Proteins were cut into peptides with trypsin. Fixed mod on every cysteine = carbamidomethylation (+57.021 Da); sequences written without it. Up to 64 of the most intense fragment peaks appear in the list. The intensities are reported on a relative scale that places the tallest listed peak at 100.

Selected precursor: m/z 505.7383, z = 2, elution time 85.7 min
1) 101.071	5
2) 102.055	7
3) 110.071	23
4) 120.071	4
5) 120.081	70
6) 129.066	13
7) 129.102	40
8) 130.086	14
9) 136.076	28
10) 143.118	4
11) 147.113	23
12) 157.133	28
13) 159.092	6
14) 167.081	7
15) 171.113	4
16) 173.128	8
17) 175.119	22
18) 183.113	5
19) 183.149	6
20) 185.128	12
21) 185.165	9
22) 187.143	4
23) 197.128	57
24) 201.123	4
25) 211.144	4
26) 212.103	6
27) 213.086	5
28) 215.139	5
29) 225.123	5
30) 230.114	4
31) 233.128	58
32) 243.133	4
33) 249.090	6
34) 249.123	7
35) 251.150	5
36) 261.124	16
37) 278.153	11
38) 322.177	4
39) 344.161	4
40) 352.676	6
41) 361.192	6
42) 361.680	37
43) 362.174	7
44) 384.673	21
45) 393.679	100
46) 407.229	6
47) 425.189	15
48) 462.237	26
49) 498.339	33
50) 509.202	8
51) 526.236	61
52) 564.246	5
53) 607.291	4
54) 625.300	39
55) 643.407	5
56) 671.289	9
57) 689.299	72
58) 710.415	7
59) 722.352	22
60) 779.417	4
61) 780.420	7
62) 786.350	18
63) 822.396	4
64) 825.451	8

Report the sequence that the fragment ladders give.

The uncharged mass of the precursor at m/z 505.7383 (2+) is 1009.462 Da.

y ladder from the C-terminus, baseline water + proton = 19.018:
y1 147.113: +128.095 = K
y2 278.153: +131.040 = M
y3 425.189: +147.036 = M(+15.99)
y4 526.236: +101.047 = T
y5 689.299: +163.063 = Y
y6 786.350: +97.051 = P
Delta mass, final y ion to intact peptide (MH+): 224.12 = a gap (residues unknown)

b ladder as read from the N-terminus, with a proton (1.007) as the base:
b(n) 225.123: +224.116 = a gap (residues unknown)
b(n) 322.177: +97.054 = P

From these steps alone: {224.116}PYTM(+15.99)MK.

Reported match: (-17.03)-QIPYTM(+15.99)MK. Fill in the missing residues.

(-17.03)-QI accounts for the 224.116 gap (calc. 224.116).
Whole peptide: calculated 1009.461 Da, measured 1009.462.

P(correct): 0.95
Annotated peaks: y(6)++ (393.679), y(5) (689.299), y(4) (526.236), a(2) (197.128), y(1)-H2O (129.102), y(5)-CH4SO (625.300), y(6)-CH4SO++ (361.680), imm. Y (136.076), y(4)-CH4SO (462.237), y(1) (147.113), y(6)-CH4SO (722.352), y(6)-H2O++ (384.673), y(6) (786.350), y(2)-NH3 (261.124), y(3) (425.189), y(1)-NH3 (130.086), y(2) (278.153), y(5)-H2O (671.289), PYTM(+15.99) internal (509.202), y(3)-CH4SO (361.192), IP-CO internal (183.149), TM(+15.99) internal (249.090), b(2) (225.123), imm. Q (101.071), b(3) (322.177), IP internal (211.144)